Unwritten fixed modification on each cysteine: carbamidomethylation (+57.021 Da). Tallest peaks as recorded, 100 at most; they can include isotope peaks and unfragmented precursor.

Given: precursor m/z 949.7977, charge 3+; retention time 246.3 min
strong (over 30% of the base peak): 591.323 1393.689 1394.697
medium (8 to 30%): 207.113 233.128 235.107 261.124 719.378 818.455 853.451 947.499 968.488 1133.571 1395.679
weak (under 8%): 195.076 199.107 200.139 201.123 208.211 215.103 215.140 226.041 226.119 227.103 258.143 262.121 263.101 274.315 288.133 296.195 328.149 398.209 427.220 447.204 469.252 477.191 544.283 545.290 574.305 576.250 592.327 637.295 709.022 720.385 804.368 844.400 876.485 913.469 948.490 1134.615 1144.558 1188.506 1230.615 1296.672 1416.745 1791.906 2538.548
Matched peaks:
y_5	591.323
y_6	719.378
y_7	818.455
y_8	947.499
y_9	1133.571
y_11	1393.689
b_2	235.107
y_5-NH3	574.305
a_2	207.113
int IS	201.123
int QP	226.119
int PY-CO	233.128
int GIS	258.143
int PY	261.124
int PYW	447.204
y_5 M+1	592.327
y_6 M+1	720.385
y_11 M+1	1394.697
Putative peptide: AYYN(deam)GISLFNNPVPYWEVQPATFR (65%); or AYYNGISLFN(deam)NPVPYWEVQPATFR (10%); or AYYNGISLFNN(deam)PVPYWEVQPATFR (10%)
From protein: Biglycan (BGN, P21810); Residues: 330-353

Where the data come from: Sample: Homo sapiens. Recorded for this sample: material: colon mucosa biopsy (sigmoid); clinical group: healthy control; method: nanoLC C18, Q Exactive Plus, positive DDA, label-free. The protease here was trypsin. Fragmentation type: HCD.